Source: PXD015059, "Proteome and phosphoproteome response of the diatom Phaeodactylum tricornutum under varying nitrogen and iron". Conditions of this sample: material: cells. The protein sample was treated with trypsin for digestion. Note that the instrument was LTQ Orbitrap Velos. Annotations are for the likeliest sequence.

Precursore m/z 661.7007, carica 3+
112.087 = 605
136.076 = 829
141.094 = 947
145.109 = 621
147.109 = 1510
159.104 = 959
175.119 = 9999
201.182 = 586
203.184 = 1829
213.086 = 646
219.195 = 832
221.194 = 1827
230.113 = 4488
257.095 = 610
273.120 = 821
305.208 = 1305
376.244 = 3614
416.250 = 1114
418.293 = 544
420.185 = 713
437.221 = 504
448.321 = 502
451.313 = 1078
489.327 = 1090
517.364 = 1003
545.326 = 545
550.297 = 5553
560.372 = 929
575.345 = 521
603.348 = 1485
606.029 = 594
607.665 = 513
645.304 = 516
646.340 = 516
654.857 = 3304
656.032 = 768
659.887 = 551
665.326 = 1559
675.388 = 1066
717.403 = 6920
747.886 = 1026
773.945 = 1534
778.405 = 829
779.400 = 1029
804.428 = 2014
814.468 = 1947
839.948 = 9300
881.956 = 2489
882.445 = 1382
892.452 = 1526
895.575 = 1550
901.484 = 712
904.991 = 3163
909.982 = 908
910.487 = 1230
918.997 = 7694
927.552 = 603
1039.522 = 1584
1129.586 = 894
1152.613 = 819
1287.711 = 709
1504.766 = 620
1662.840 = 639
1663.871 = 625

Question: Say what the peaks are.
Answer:
- 175.119: y1
- 437.221: y3
- 550.297: y4
- 665.326: y5
- 778.405: y6
- 892.452: y7
- 1039.522: y8
- 1152.613: y9
- 654.857: y10++
- 747.886: y12++
- 804.428: y13++
- 376.244: b1
- 489.327: b2
- 560.372: b3
- 675.388: b4
- 416.250: b5++
- 603.348: b8++
- 659.887: b9++
- 717.403: b10++
- 773.945: b11++
- 904.991: b13++
- 273.120: y2-NH3
- 420.185: y3-NH3
- 646.340: y10-NH3++
- 814.468: b5-NH3
- 927.552: b6-NH3
- 656.032: p-NH3+++
- 112.087: imm(R-NH3)

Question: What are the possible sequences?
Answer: [+304.2054]-ALADRIFNLDLFDR - 99%